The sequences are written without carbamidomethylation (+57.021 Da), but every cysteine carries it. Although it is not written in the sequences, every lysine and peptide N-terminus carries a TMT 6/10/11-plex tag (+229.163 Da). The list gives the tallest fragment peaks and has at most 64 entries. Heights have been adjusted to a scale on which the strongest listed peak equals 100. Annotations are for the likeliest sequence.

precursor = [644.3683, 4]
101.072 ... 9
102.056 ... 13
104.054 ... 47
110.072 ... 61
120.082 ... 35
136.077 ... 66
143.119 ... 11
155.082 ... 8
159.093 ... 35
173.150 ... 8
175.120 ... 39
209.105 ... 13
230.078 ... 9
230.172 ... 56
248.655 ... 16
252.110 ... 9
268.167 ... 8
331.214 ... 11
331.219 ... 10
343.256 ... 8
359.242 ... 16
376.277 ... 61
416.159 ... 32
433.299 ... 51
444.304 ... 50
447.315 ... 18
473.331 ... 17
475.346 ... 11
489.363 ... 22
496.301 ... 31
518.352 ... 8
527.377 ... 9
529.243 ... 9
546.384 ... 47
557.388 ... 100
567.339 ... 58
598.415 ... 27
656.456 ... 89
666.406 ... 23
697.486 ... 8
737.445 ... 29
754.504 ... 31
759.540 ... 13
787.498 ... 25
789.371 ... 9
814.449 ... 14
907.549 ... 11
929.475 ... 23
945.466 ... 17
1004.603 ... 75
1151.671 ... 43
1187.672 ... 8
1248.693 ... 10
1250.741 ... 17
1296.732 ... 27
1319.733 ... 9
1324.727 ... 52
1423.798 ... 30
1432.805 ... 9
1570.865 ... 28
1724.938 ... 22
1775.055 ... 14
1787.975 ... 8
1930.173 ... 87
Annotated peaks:
y1+ 175.120
y3+ 359.242
y4+ 496.301
y4++ 248.655
y5+ 567.339
y6+ 666.406
y7+ 737.445
y9+ 907.549
y10+ 1004.603
y11+ 1151.671
y12+ 1250.741
y19+ 1787.975
b1+ 331.219
b2+ 444.304
b3+ 557.388
b4+ 656.456
b5+ 787.498
b11+ 1187.672
b12+ 1324.727
b13+ 1423.798
b14+ 1570.865
b16+ 1724.938
a12+ 1296.732
internal-PG 155.082
internal-AH 209.105
internal-GGH 252.110
internal-PGL 268.167
immonium M 104.054
immonium H 110.072
immonium F 120.082
intact tag 230.172
Candidate sequences:
1. TLLVMAGGTGGHVFPGLAVAHALR: confident
Modified residues: only the fixed ones | Calculated mass: 2573.4467 Da | Precursor error: -1.0 ppm | Intensity explained: 59% | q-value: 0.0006 | Species: Cupriavidus necator | Neutral mass: 2573.444 Da | Residues whose order the peaks leave open: A6-G11, A22-L23

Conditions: Origin (species): Cupriavidus necator H16. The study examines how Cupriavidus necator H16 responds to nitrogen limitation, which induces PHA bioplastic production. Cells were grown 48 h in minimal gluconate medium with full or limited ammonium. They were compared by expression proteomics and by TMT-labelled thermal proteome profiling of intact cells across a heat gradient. Sample conditions: strain: H16; material: cells. The protease here was trypsin. Run on Q Exactive. Fragment peaks have been charge-reduced to 1+ wherever their charge could be determined.